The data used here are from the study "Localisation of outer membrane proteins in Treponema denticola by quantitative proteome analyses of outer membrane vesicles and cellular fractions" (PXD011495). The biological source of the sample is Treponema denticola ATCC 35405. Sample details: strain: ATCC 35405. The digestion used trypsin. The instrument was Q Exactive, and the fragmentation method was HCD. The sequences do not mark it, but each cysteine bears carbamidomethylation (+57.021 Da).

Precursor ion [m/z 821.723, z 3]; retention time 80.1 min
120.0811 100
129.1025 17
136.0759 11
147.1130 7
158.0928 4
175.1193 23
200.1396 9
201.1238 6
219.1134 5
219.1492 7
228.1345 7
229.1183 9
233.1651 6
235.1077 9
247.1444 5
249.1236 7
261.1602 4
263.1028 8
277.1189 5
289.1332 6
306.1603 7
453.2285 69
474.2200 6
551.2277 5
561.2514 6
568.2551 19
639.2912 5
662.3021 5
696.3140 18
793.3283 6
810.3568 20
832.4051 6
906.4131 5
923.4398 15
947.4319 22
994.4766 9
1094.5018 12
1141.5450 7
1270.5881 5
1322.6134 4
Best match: STDKETGLDFVEFALNGADFMR
Probability: 0.99
Modifications: none
Molecular formula: C108H163N27O37S
Bonds covered: 16 of 21
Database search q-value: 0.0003
From protein: Conserved domain protein (TDE_1664, Q73M46)
Residues: 55-76
Precursor neutral mass: 2462.147 Da
Peak identities:
120.0811 100 immonium F
129.1025 17 ?
136.0759 11 ?
147.1130 7 ?
158.0928 4 y1-NH3+
175.1193 23 y1+
200.1396 9 LN-CO internal
201.1238 6 LD-CO internal
219.1134 5 FA internal
219.1492 7 FV-CO internal
228.1345 7 LN internal
229.1183 9 LD internal
233.1651 6 ?
235.1077 9 DF-CO internal
247.1444 5 FV internal
249.1236 7 EF-CO internal
261.1602 4 ?
263.1028 8 DF internal
277.1189 5 EF internal
289.1332 6 y2-NH3+
306.1603 7 y2+
453.2285 69 y3+
474.2200 6 b9++
551.2277 5 y4-NH3+
561.2514 6 b5+
568.2551 19 y4+
639.2912 5 y5+
662.3021 5 b6+
696.3140 18 y6+
793.3283 6 y7-NH3+
810.3568 20 y7+
832.4051 6 b8+
906.4131 5 y8-NH3+
923.4398 15 y8+
947.4319 22 b9+
994.4766 9 y9+
1094.5018 12 b10+
1141.5450 7 y10+
1270.5881 5 y11+
1322.6134 4 b12+